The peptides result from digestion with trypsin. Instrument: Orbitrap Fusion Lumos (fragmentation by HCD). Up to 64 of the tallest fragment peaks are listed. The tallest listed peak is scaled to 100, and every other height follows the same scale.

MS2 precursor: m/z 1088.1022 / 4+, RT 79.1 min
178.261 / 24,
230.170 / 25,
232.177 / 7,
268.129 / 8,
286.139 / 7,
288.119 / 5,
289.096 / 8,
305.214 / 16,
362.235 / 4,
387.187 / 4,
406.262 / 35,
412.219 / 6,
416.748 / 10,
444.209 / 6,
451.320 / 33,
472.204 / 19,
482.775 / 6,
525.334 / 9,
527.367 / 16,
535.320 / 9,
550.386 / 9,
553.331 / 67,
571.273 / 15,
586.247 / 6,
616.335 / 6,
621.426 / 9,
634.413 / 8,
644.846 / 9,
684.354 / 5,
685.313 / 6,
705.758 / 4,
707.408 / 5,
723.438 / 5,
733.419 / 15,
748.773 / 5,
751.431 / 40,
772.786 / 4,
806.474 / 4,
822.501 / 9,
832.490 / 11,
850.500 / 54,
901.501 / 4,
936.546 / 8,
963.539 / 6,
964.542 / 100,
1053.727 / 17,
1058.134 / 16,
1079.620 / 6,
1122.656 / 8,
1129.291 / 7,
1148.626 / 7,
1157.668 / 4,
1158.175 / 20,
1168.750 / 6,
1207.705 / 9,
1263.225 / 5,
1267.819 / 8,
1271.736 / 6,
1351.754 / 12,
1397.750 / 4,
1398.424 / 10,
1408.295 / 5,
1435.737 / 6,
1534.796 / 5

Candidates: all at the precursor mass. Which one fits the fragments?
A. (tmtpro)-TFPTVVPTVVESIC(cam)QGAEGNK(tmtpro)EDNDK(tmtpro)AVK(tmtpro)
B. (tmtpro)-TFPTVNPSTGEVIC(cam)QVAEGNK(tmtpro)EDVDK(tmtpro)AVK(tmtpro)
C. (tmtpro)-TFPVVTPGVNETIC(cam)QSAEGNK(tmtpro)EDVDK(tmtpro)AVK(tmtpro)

Chosen: B ((tmtpro)-TFPTVNPSTGEVIC(cam)QVAEGNK(tmtpro)EDVDK(tmtpro)AVK(tmtpro)). b and y ion matches: 10 for A, 27 for B and 15 for C.

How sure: confident, 99%
Fragment matches: 451.320 y1, 550.386 y2, 621.426 y3, 1053.727 y4, 527.367 y4(2+), 1168.750 y5, 1267.819 y6, 634.413 y6(2+), 1058.134 y11(2+), 705.758 y11(3+), 1122.656 y12(2+), 748.773 y12(3+), 1158.175 y13(2+), 1207.705 y14(2+), 1271.736 y15(2+), 1351.754 y16(2+), 901.501 y16(3+), 1408.295 y17(2+), 1129.291 y23(3+), 406.262 b1, 553.331 b2, 751.431 b4, 850.500 b5, 964.542 b6, 1148.626 b8, 1435.737 b11, 1534.796 b12, 1263.225 y15-17(2+), 535.320 b2-18, 733.419 b4-18, 832.490 b5-18, 525.334 a2, 723.438 a4, 822.501 a5, 936.546 a6, 268.129 internal PST-18, 286.139 internal PST, 288.119 internal TGE, 289.096 internal C(cam)Q, 387.187 internal TGEV, 412.219 internal PTVN, 472.204 internal PSTGE, 571.273 internal PSTGEV, 305.214 whole tag